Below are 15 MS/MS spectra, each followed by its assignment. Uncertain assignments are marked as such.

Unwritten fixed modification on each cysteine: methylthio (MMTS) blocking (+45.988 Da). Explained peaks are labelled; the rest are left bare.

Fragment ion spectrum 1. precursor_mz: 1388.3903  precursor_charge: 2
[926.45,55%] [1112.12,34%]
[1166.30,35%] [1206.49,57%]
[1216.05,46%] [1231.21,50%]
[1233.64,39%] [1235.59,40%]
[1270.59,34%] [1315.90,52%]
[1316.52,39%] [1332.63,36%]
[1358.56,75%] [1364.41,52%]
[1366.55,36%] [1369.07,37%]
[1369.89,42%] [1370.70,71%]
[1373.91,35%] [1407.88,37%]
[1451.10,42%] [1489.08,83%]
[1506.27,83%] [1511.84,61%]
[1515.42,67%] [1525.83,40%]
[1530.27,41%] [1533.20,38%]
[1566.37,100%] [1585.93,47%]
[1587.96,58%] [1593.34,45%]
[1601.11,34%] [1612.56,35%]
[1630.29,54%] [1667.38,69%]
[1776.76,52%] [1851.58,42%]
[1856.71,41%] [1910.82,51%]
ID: unidentified
Measured neutral mass: 2774.766 Da

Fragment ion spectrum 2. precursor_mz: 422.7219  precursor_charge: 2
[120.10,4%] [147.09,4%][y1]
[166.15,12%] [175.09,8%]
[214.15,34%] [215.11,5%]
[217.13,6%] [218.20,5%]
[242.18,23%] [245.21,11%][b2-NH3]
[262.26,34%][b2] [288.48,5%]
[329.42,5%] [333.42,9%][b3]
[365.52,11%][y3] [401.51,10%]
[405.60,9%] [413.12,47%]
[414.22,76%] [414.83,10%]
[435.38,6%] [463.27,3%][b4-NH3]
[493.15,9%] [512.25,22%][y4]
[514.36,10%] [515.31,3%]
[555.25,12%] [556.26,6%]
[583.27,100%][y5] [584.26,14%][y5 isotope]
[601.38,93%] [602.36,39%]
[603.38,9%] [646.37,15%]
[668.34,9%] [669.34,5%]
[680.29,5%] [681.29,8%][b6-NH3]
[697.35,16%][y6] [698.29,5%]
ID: FNAFFAK
Confidence in the match: secure
Formula: C43H57N9O9
Species: Bemisia tabaci
Measured neutral mass: 843.429 Da

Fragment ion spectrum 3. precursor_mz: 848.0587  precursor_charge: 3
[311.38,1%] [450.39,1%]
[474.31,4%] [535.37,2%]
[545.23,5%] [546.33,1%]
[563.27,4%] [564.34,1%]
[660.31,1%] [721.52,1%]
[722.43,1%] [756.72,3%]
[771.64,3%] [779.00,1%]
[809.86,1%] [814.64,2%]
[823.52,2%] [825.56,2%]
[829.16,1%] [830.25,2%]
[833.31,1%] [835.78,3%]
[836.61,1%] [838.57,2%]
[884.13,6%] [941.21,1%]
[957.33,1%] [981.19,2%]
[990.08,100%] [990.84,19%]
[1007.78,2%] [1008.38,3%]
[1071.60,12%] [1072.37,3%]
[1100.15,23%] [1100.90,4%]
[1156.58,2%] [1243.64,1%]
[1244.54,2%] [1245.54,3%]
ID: no reliable match
Measured neutral mass: 2541.154 Da

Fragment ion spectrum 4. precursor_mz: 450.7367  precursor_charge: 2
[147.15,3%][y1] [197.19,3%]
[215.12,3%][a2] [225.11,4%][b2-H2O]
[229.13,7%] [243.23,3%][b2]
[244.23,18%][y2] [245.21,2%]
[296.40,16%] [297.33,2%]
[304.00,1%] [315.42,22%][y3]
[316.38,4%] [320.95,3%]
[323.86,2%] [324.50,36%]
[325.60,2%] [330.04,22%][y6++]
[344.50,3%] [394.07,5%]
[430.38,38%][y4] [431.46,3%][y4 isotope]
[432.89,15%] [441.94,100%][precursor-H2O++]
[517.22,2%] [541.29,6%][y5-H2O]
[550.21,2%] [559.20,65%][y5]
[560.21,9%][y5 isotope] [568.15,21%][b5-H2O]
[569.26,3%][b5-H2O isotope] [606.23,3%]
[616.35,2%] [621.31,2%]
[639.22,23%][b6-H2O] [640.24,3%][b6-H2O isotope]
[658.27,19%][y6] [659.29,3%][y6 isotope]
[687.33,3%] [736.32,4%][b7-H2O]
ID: ELVEDAPK
Confidence in the match: probable
Formula: C39H65N9O15
Species: Bemisia tabaci
Measured neutral mass: 899.459 Da

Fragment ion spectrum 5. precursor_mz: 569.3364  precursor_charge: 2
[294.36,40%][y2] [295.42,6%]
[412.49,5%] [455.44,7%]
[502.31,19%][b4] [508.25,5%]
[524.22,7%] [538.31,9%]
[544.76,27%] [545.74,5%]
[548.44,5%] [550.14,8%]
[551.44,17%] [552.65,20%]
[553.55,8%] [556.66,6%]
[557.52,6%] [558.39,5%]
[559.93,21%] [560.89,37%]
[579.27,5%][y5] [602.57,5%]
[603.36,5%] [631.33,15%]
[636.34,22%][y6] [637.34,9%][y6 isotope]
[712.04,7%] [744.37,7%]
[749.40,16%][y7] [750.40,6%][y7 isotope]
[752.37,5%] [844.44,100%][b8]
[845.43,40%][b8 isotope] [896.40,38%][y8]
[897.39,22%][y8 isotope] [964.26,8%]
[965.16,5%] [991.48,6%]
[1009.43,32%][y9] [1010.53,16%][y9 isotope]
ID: KLFIGGLDFK
Confidence in the match: secure
Formula: C56H88N12O13
Species: Bemisia tabaci
Measured neutral mass: 1136.658 Da

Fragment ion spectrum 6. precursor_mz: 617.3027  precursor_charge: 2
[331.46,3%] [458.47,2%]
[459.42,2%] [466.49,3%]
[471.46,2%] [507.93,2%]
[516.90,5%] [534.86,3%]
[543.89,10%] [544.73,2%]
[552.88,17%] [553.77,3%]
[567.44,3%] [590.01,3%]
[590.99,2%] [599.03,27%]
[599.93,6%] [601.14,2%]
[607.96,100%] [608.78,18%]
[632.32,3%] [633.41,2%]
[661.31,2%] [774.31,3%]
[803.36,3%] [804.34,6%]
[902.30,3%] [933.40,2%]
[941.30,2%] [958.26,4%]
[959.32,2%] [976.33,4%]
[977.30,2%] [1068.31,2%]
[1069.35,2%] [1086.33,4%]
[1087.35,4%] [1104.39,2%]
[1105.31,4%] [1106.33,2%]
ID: none found
Measured neutral mass: 1232.591 Da

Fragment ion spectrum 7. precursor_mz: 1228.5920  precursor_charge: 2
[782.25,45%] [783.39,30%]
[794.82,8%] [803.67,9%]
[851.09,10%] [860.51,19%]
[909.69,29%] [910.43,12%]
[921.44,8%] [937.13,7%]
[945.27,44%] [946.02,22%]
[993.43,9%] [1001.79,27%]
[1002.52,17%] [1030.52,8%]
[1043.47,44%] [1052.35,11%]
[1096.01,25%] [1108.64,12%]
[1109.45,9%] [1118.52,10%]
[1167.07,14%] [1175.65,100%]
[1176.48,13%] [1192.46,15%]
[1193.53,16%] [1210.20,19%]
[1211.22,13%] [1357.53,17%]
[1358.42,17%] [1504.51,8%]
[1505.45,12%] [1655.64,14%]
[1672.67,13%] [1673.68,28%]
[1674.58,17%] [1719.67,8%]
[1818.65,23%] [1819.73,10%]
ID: not identified
Measured neutral mass: 2455.169 Da

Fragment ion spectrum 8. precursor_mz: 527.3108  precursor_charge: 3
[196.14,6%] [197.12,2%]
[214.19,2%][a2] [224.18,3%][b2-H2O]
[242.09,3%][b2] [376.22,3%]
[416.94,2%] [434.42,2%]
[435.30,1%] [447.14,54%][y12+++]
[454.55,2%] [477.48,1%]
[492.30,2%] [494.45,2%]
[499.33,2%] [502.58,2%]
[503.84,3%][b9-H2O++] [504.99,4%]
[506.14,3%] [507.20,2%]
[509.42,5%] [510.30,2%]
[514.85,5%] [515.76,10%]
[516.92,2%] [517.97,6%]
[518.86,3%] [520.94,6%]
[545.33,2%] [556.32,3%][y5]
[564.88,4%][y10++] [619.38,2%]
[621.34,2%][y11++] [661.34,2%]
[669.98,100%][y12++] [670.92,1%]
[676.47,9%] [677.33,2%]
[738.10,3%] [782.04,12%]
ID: QIPITQTNQPALKK
Confidence in the match: probable
Formula: C70H122N20O21
Measured neutral mass: 1578.911 Da

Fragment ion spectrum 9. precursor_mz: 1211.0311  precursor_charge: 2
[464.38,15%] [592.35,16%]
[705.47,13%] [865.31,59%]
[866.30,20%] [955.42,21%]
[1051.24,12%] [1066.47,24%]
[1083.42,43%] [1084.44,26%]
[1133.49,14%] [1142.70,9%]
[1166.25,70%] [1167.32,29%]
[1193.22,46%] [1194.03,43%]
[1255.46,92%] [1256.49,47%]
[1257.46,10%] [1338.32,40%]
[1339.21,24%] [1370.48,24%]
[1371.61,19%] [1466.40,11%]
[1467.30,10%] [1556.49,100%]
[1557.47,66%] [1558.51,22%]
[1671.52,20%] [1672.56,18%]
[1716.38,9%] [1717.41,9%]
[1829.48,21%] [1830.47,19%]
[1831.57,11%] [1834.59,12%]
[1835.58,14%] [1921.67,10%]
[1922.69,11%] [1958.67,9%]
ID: unassigned
Measured neutral mass: 2420.048 Da

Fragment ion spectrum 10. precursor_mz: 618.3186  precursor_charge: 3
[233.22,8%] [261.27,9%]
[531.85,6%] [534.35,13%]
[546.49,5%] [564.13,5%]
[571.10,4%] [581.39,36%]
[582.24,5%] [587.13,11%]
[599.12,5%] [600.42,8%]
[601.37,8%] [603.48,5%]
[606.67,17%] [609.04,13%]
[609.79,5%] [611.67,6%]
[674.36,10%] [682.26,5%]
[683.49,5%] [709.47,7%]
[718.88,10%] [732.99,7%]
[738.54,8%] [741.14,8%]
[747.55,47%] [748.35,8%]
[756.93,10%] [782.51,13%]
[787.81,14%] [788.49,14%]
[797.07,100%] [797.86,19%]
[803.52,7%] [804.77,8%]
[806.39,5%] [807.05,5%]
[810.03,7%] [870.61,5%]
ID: unassigned
Measured neutral mass: 1851.934 Da

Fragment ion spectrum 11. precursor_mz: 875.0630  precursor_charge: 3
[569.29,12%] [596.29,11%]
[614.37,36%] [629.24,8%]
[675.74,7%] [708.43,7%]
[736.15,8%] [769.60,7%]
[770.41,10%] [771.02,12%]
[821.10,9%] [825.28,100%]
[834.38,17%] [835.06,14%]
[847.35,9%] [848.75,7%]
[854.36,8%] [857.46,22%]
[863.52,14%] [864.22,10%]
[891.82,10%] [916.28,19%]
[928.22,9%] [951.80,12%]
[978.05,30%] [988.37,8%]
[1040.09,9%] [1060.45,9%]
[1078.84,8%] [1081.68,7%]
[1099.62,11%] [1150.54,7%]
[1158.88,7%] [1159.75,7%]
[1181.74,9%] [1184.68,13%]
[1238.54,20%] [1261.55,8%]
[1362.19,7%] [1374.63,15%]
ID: unidentified
Measured neutral mass: 2622.167 Da

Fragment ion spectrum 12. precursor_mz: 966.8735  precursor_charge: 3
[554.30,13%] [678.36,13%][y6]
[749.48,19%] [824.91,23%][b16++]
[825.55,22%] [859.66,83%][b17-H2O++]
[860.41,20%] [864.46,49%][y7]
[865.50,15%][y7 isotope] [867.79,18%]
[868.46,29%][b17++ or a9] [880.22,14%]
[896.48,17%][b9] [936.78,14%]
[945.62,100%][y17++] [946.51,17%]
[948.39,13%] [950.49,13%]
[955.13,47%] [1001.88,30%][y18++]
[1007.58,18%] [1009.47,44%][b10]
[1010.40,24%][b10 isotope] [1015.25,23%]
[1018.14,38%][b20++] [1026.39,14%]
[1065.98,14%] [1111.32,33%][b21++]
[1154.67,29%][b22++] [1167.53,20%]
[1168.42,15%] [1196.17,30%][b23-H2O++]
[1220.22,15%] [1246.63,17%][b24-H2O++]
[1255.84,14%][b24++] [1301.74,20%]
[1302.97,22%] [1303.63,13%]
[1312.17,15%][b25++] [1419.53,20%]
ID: FIPTGPVALLPLSDNLSSLVWSTTIEK
Confidence in the match: uncertain
Measured neutral mass: 2897.599 Da

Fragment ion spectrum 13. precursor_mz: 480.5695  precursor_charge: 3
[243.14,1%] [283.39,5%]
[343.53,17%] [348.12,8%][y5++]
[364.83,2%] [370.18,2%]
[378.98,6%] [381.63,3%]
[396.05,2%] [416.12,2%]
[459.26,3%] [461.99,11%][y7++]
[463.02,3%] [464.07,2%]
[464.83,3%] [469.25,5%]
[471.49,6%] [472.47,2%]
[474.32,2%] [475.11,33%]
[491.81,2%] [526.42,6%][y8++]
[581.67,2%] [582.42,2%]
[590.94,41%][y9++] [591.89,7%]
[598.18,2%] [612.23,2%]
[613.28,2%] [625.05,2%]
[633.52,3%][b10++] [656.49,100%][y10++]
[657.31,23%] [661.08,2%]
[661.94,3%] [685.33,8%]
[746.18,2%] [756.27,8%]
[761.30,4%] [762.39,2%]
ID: KMEEVEESFRR
Confidence in the match: probable
Formula: C60H98N18O21S
Species: Bemisia tabaci
Measured neutral mass: 1438.687 Da

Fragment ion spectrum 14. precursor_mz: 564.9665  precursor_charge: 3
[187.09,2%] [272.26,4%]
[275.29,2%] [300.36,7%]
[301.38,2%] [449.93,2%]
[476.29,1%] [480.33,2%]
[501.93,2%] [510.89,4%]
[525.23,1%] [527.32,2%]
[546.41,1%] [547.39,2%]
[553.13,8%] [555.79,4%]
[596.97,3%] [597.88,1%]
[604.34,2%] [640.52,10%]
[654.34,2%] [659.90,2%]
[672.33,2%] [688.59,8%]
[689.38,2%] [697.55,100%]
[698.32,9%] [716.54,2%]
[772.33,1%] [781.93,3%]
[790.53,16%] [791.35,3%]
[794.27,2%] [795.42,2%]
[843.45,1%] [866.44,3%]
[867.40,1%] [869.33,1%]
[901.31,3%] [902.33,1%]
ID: not identified
Measured neutral mass: 1691.878 Da

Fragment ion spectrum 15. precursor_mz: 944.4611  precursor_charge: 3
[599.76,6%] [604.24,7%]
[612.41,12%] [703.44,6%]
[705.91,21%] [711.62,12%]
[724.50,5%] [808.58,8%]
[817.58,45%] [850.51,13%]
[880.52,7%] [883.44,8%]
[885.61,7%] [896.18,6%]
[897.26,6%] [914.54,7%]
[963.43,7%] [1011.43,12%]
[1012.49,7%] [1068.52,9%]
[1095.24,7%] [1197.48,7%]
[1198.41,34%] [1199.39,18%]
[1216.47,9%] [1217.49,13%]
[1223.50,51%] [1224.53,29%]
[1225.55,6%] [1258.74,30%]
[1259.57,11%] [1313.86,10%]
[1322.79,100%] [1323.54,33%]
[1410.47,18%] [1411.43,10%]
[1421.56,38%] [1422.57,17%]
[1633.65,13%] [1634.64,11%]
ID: no peptide assigned
Measured neutral mass: 2830.361 Da

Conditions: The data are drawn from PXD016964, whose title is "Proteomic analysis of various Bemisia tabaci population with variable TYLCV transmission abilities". The sample originates from Bemisia tabaci. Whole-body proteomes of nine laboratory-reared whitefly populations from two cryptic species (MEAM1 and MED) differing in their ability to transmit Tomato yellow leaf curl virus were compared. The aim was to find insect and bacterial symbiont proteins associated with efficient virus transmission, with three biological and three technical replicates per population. Sample details: material: whole adult insects; medium: cotton seedlings. Digest: trypsin. Which instrument? LTQ Orbitrap Velos. Fragment m/z values are accurate only to about 0.5.